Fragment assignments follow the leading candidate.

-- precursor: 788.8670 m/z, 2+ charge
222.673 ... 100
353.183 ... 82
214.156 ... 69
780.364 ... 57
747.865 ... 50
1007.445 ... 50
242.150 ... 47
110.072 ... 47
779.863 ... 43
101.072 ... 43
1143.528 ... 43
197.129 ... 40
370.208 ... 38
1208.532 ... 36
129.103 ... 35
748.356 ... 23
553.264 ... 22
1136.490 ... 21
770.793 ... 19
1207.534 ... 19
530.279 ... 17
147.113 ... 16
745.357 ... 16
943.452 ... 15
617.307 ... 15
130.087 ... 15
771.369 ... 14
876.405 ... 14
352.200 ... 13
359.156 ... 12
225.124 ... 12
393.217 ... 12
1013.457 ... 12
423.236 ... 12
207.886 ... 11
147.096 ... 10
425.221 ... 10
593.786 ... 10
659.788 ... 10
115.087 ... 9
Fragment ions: b3-NH3 (353.183); a2 (214.156); parent-NH3(2+) (780.364); y8 (1007.445); b2 (242.150); Imm-H (110.072); parent-H2O(2+) (779.863); a1 (101.072); y10-CH4SO (1143.528); b3 (370.208); y1-H2O (129.103); b5-NH3 (553.264); y9 (1136.490); y10 (1207.534); y4 (530.279); y1 (147.113); y6 (745.357); y8-CH4SO (943.452); y5 (617.307); y1-NH3 (130.087); y7 (876.405); b3-H2O (352.200); b2-NH3 (225.124); y3 (393.217); b4-H2O (423.236); y11-NH3(2+) (659.788)
Ranked matches:
1. QLQAEMMQSHM[Oxidation]VK | secure, 99%
Modifications: oxidation on M11
Molecular formula: C64H109N19O21S3
Calculated mass: 1575.7208 Da
Error: -0.8 ppm
Share of listed intensity explained: 69%
Precursor neutral mass: 1575.719 Da

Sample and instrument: This sample is of Homo sapiens origin. Recorded for this sample: material: kidney tissue; method: LC-MS/MS, Q Exactive HF. The proteins underwent trypsin digestion. The method of fragmentation was HCD.